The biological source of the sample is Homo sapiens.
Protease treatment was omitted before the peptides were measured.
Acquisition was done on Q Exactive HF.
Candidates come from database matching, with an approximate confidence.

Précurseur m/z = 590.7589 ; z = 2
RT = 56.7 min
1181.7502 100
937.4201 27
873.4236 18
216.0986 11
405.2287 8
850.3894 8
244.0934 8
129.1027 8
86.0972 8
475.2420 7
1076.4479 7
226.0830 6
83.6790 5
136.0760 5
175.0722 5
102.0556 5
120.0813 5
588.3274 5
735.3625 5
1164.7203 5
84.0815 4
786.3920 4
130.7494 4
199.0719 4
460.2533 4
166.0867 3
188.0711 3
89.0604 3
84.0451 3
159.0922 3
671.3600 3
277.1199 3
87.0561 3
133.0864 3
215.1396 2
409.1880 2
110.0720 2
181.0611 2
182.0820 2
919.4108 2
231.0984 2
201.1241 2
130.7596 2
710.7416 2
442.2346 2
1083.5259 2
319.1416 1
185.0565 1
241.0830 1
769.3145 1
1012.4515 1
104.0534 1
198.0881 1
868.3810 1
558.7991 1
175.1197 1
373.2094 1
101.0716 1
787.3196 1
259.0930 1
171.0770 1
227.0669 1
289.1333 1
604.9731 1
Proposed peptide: NESDM(+15.99)IRNW 0.99
Mods: oxidation on M5
Calculated mass: 1179.4979 Da
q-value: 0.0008
Observed mass: 1179.503 Da
Residues whose order the peaks leave open: N1-E2, N8-W9
Fragment ions:
1181.7502 100 ?
937.4201 27 y7
873.4236 18 y7-CH4SO
216.0986 11 a2
405.2287 8 ?
850.3894 8 y6
244.0934 8 b2
129.1027 8 ?
86.0972 8 imm(L/I)
475.2420 7 y3
1076.4479 7 ?
226.0830 6 b2-H2O
83.6790 5 ?
136.0760 5 ?
175.0722 5 ?
102.0556 5 imm(E)
120.0813 5 ?
588.3274 5 y4
735.3625 5 y5
1164.7203 5 ?
84.0815 4 ?
786.3920 4 y6-CH4SO
130.7494 4 ?
199.0719 4 ?
460.2533 4 ?
166.0867 3 ?
188.0711 3 ?
89.0604 3 ?
84.0451 3 imm(E-H2O)
159.0922 3 imm(W)
671.3600 3 y5-CH4SO
277.1199 3 ?
87.0561 3 a1
133.0864 3 ?
215.1396 2 ?
409.1880 2 ?
110.0720 2 ?
181.0611 2 ?
182.0820 2 ?
919.4108 2 y7-H2O
231.0984 2 ?
201.1241 2 ?
130.7596 2 ?
710.7416 2 ?
442.2346 2 ?
1083.5259 2 ?
319.1416 1 y2
185.0565 1 ?
241.0830 1 ?
769.3145 1 ?
1012.4515 1 ?
104.0534 1 imm(M)
198.0881 1 ?
868.3810 1 ?
558.7991 1 ?
175.1197 1 ?
373.2094 1 ?
101.0716 1 ?
787.3196 1 ?
259.0930 1 ?
171.0770 1 ?
227.0669 1 b2-NH3
289.1333 1 ?
604.9731 1 ?